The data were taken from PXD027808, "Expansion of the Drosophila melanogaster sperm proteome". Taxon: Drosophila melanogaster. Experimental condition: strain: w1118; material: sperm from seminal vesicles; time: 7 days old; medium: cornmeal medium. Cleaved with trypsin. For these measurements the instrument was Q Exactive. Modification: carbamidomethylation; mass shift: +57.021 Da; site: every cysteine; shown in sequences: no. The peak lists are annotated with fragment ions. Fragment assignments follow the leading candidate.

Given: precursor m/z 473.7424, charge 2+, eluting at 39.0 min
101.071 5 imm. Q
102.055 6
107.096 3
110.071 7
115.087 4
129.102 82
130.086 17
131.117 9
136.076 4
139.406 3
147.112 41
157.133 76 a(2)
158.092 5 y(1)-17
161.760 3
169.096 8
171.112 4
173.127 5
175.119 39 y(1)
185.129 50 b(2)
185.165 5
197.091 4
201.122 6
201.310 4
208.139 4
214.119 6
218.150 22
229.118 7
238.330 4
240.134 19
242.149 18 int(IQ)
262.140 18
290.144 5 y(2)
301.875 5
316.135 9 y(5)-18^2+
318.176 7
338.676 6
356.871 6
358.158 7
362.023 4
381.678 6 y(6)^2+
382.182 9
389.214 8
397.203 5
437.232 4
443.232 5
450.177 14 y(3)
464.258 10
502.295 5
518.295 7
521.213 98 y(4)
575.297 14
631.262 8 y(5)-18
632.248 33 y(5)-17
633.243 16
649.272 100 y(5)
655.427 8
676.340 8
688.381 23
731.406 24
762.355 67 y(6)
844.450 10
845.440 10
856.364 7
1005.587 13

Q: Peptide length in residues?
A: 8 amino acid residues.

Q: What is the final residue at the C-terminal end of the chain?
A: The residue is arginine (R).

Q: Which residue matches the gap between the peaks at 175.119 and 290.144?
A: A gap of 115.025 fits aspartate (D), residue mass 115.027.

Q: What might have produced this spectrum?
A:
1. ALIQACDR [very high, 99%]